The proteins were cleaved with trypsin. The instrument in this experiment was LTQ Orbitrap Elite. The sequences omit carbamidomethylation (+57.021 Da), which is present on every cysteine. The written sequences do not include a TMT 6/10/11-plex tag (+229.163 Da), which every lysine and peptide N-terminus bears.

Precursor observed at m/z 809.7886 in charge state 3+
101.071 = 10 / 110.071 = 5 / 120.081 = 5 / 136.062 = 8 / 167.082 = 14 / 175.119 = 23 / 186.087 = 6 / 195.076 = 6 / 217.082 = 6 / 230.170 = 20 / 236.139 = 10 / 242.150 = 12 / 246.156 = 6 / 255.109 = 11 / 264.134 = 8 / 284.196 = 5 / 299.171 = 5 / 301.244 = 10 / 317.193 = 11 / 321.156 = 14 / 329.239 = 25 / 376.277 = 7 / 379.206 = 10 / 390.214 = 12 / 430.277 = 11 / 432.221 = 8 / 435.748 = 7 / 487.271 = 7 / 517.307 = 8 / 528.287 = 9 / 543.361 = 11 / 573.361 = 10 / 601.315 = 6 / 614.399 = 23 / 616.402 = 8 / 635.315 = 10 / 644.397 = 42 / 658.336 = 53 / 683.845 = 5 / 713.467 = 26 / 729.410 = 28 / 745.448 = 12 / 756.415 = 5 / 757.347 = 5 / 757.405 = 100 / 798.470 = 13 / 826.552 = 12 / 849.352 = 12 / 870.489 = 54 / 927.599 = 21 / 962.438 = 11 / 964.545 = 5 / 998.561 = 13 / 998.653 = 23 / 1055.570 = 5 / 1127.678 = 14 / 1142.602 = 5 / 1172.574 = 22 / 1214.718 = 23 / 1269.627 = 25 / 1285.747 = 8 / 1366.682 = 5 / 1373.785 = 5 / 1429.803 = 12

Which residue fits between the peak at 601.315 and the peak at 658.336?
Peak-to-peak difference 57.021; matches glycine (G), residue mass 57.021.

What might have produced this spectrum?
AGEGGGVIQGSASEATLVALLAAR
Est. probability: 0.99

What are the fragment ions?
101.07 → immonium Q
175.12 → y1
186.09 → internal QG
217.08 → internal SE
230.17 → tag ion
242.15 → internal IQ
246.16 → y2
284.20 → internal LVA
299.17 → internal IQG
317.19 → y3
430.28 → y4
487.27 → b3
543.36 → y5
601.32 → b5
614.40 → y6
658.34 → b6
713.47 → y7
729.41 → a7
757.41 → b7
826.55 → y8
870.49 → b8
927.60 → y9
1055.57 → b10
1127.68 → y11
1142.60 → b11
1214.72 → y12
1285.75 → y13
1429.80 → y15